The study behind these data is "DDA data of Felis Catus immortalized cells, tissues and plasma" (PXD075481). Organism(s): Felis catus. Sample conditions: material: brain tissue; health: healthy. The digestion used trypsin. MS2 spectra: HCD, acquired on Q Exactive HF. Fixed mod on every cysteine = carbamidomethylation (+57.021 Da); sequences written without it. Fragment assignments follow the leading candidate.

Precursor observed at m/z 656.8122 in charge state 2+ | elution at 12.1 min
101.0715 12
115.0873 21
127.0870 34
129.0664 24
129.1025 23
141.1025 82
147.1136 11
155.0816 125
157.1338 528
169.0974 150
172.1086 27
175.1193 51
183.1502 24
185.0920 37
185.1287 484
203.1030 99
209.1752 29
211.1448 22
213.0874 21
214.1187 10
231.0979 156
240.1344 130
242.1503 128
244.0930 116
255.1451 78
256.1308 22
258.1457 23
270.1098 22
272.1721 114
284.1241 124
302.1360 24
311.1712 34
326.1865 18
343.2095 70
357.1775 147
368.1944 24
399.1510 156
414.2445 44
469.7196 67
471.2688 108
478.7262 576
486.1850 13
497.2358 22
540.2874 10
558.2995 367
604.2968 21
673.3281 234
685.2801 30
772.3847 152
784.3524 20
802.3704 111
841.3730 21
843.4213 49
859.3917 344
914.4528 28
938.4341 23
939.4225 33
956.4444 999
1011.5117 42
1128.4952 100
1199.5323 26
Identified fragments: y10 = 956.4444, y10^2 = 478.7262, a2 = 157.1338, b2 = 185.1287, y6 = 558.2995, y9 = 859.3917, y7 = 673.3281, DPGE internal = 399.1510, AP internal = 169.0974, b4 = 357.1775, AAP internal = 240.1344, b3 = 242.1503, PG internal = 155.0816, PGE internal = 284.1241, AGD internal = 244.0930, y2 = 272.1721, y8 = 802.3704, y5 = 471.2688, y12 = 1128.4952, AP-CO internal = 141.1025, y2-NH3 = 255.1451, y3 = 343.2095, y10-H2O^2 = 469.7196, y1 = 175.1193, y4 = 414.2445, DP-CO internal = 185.0920, PG-CO internal = 127.0870, y10-NH3 = 939.4225, y13 = 1199.5323, AG internal = 129.0664, y10-H2O = 938.4341, GDP internal = 270.1098, DP internal = 213.0874, y8-H2O = 784.3524, y3-NH3 = 326.1865, PGEDS internal = 486.1850, AG-CO internal = 101.0715, y6-H2O = 540.2874
Interpretation: LAGDPGEDSGAAPR (confident, 99%)
Mods: none; Elemental formula: C53H85N17O22; Precursor error: +3.3 ppm; Backbone bonds with an ion: 13 of 13; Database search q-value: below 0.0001; Protein match: Pyridoxal phosphatase (PDXP, A0ABI8A1X9); Protein positions: 129-142; Organism: Felis catus